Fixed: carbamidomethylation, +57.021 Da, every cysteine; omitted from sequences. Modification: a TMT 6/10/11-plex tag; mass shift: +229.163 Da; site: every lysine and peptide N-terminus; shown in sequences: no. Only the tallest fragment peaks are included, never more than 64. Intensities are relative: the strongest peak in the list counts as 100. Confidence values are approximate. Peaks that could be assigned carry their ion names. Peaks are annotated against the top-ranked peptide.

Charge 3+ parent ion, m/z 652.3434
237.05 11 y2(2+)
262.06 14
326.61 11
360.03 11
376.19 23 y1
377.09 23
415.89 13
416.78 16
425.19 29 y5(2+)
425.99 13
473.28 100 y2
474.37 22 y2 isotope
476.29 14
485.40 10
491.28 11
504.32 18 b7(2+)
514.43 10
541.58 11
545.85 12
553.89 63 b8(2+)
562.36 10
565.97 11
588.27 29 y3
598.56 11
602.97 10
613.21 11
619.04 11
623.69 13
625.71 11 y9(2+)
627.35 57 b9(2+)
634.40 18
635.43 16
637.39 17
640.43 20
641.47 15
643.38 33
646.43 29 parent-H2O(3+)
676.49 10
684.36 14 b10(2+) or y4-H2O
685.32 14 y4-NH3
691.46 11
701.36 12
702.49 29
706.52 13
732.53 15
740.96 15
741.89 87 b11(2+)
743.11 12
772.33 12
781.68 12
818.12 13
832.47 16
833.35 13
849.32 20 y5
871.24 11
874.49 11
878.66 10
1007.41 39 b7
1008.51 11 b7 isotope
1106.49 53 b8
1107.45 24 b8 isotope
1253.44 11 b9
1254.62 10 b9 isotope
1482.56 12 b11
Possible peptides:
#1 LN[Deamidated]TFGDEVFNDPK 0.90
Mods: deamidation on N2
Elemental formula: C83[13C]8H137N17[15N]2O28
Monoisotopic mass: 1954.0090 Da
Mass error: -0.3 ppm
Share of listed intensity explained: 54%
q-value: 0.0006
Taxon: Homo sapiens
Order taken from the database: L1-F4, G5-E7

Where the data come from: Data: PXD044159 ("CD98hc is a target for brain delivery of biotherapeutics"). Species: Homo sapiens. Digestion: trypsin. Run on Orbitrap Fusion, fragmented with CID. The fragment scans are low resolution (about ±0.5 m/z).